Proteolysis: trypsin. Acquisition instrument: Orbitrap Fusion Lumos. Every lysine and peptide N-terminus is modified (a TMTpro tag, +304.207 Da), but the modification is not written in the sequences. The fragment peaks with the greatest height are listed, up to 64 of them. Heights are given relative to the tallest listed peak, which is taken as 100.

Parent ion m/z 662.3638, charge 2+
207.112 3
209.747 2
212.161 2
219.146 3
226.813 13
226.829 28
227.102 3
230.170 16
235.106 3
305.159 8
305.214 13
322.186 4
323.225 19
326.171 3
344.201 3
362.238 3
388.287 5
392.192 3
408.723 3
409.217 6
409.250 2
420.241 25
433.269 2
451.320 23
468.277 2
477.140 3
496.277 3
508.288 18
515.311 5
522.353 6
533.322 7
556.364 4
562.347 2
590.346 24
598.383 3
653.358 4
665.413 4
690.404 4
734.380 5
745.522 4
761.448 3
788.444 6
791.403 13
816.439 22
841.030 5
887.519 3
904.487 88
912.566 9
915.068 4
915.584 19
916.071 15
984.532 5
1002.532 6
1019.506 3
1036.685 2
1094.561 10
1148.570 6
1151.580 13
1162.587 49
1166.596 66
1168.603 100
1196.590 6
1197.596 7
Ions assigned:
322.186: y2
409.217: y3
508.288: y4
734.380: y6
791.403: y7
904.487: y8
420.241: b1
533.322: b2
590.346: b3
816.439: b5
1002.532: b7
305.159: y2-NH3
392.192: y3-NH3
515.311: b2-H2O
984.532: b7-H2O
562.347: a3
788.444: a5
653.358: p-H2O++
326.171: PEV internal
305.214: whole tag
Match: DLGPEVSFR, 99%
Mods: only the fixed ones
Elemental formula: C53[13C]7H95N13[15N]2O18
Intensity explained: 36%
Measured neutral mass: 1322.713 Da
Order taken from the database: P4-E5, F8-R9